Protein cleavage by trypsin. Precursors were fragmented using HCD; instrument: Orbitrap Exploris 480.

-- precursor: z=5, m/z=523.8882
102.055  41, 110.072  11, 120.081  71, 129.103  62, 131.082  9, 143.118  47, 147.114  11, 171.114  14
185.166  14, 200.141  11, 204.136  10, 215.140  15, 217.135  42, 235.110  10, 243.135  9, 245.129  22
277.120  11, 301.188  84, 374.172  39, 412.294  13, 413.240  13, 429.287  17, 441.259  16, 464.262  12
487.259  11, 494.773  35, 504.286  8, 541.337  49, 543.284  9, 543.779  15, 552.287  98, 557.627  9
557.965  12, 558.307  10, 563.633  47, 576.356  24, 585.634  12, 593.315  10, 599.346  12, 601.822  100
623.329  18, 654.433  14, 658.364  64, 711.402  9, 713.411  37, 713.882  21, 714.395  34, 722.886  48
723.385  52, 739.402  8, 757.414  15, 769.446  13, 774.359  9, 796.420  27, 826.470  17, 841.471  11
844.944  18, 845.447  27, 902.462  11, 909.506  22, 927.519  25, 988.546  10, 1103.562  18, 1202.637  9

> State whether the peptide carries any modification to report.
No reportable modification.

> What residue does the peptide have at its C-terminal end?
That is lysine (K).

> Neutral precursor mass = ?
A neutral mass of 2614.405 Da follows from (m/z − 1.00728) × 5.

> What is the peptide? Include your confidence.
GLKIELDGTPFEIVDFQHFKPGK, very strong

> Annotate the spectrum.
102.055 is imm(E), 110.072 is imm(H), 120.081 is imm(F), 129.103 is y1-H2O, 143.118 is a2, 147.114 is y1, 171.114 is b2, 204.136 is y2, 215.140 is internal-IE-CO, 217.135 is internal-PF-CO, 243.135 is internal-IE, 245.129 is internal-PF, 277.120 is internal-FE, 301.188 is y3, 374.172 is internal-PFE, 412.294 is b4, 429.287 is y4, 464.262 is b9(2+), 487.259 is internal-PFEI, 494.773 is y8(2+), 541.337 is b5, 543.284 is y9-H2O(2+), 543.779 is y9-NH3(2+), 552.287 is y9(2+), 563.633 is y14(3+), 576.356 is y5, 601.822 is y10(2+), 658.364 is y11(2+), 713.411 is y6, 713.882 is y12-H2O(2+), 722.886 is y12(2+), 723.385 is y12(2+) M+1, 769.446 is b7, 796.420 is y13(2+), 826.470 is b8, 841.471 is y7, 844.944 is y14(2+), 845.447 is y14(2+) M+1, 909.506 is b9-H2O, 927.519 is b9, 988.546 is y8, 1103.562 is y9, 1202.637 is y10

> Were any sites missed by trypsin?
The enzyme failed to cut after K3, giving a count of 1.